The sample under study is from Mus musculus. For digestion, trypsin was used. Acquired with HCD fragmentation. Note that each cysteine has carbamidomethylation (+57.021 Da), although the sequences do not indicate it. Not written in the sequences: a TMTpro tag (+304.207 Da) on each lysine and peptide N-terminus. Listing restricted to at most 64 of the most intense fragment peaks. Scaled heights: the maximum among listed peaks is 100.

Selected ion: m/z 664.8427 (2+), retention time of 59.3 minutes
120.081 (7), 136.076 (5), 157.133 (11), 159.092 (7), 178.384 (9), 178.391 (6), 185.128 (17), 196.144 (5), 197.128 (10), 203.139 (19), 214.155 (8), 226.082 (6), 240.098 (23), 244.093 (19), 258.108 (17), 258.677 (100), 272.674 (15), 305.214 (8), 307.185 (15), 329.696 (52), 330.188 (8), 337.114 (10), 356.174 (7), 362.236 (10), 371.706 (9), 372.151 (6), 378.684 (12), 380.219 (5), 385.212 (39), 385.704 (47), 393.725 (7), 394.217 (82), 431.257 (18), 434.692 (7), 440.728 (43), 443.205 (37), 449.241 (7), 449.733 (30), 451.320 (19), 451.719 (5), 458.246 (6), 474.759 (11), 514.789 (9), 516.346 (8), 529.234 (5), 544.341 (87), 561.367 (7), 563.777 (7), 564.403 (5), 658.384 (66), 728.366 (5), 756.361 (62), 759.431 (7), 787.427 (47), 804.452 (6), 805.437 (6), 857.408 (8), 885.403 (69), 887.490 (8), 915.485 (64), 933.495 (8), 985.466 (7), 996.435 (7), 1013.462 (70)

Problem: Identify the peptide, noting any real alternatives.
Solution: GS(+79.97)LNEQIAL [0.99]

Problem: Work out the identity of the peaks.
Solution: 185.128 y2-H2O; 203.139 y2; 305.214 intact tag; 362.236 b1; 372.151 int. NEQ; 431.257 b2-H3PO4; 529.234 b2; 544.341 b3-H3PO4; 658.384 b4-H3PO4; 728.366 a4; 756.361 b4; 787.427 b5-H3PO4; 857.408 a5; 885.403 b5; 915.485 b6-H3PO4; 985.466 a6; 996.435 b6-NH3; 1013.462 b6

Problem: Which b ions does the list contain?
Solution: b1, b2, b4, b5 and b6.

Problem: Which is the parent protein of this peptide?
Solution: Acyl-CoA-binding domain-containing protein 5 (Acbd5, Q5XG73), residues 420 to 428.